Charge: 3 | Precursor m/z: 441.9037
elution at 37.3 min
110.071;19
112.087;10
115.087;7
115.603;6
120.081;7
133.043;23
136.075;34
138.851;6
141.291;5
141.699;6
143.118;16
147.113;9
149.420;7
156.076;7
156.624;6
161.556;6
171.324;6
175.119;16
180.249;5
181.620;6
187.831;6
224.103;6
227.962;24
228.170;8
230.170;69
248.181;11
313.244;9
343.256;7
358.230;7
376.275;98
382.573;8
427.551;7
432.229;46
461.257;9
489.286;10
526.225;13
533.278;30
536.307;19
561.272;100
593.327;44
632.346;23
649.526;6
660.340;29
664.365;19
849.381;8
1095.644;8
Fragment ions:
- y(1)+, 376.28
- y(2)+, 536.31
- y(3)+, 593.33
- y(4)+, 664.37
- b(2)+, 432.23
- b(3)+, 561.27
- b(4)+, 660.34
- a(3)+, 533.28
- a(4)+, 632.35
- immonium C(cam), 133.04
- cleaved tag, 230.17
Sequences that fit:
  (+229.16)-SDEVAGC(+57.02)K(+229.16) - very high, 99%
Mods: a TMT 6/10/11-plex tag on the N-terminus, carbamidomethylation on C7 and a TMT 6/10/11-plex tag on K8; Theoretical neutral mass: 1322.6906 Da; Intensity explained: 60%; Bonds covered: 6 of 7; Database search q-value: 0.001; Residues the ladder does not order: S1-D2

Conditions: Species of origin: Drosophila melanogaster. Sample details: material: embryos; time: 18-24 h after egg laying; extract: anti-HA immunoprecipitation; mixed conditions: BRWD3-HA IP and Oregon-R control IP, 3 replicates each. Proteolysis: trypsin. MS instrument: Orbitrap Fusion | fragmentation: HCD.